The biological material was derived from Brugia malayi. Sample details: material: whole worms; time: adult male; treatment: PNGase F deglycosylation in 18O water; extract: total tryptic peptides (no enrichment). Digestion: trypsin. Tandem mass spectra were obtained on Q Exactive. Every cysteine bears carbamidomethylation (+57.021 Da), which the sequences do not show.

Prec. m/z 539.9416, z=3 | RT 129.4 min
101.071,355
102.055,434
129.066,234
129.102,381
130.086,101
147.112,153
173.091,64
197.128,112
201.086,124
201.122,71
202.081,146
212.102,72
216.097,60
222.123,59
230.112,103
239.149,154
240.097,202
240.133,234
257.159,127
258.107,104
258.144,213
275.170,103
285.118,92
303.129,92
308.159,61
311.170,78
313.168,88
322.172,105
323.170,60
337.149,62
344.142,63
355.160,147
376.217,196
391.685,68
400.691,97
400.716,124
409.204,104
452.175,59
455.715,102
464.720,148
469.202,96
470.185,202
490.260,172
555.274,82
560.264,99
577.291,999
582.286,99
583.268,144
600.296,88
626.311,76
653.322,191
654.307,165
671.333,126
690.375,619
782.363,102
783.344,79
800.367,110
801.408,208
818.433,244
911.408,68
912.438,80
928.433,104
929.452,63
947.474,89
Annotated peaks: 147.112 -> y1 +K, 275.170 -> y2 +Q, 376.217 -> y3 +T, 490.260 -> y4 +N, 577.291 -> y5 +S, 690.375 -> y6 +L, 818.433 -> y7 +Q, 947.474 -> y8 +E, 257.159 -> b2 +QK, 600.296 -> b5 +DDL, 671.333 -> b6 +A, 800.367 -> b7 +E, 400.691 -> b7^2+, 928.433 -> b8 +Q, 464.720 -> b8^2+, 129.102 -> y1-H2O, 130.086 -> y1-NH3, 258.144 -> y2-NH3, 560.264 -> y5-NH3, 801.408 -> y7-NH3, 400.716 -> y7-H2O^2+, 239.149 -> b2-H2O, 240.133 -> b2-NH3, 355.160 -> b3-NH3, 469.202 -> b4-H2O, 470.185 -> b4-NH3, 582.286 -> b5-H2O, 583.268 -> b5-NH3, 653.322 -> b6-H2O, 654.307 -> b6-NH3, 782.363 -> b7-H2O, 783.344 -> b7-NH3, 391.685 -> b7-H2O^2+, 911.408 -> b8-NH3, 455.715 -> b8-H2O^2+, 101.071 -> a1, 173.091 -> int(AE-CO), 201.086 -> int(AE), 201.122 -> int(LS), 202.081 -> int(SN), 212.102 -> int(TQ-H2O), 216.097 -> int(NT), 230.112 -> int(TQ), 240.097 -> int(EQ-H2O), 258.107 -> int(EQ), 285.118 -> int(SNT-H2O), 303.129 -> int(SNT), 344.142 -> int(DDL), 102.055 -> immonium E
Sequence: QKDDLAEQLSNTQK (prob. 99%)
Modifications: none; Mass error: +1.5 ppm; Matched intensity: 86%; Cleavages seen: 10 of 13; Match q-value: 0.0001; Organism: Brugia malayi; Neutral mass: 1616.803 Da; Residues the ladder does not order: Q1-K2, D3-L5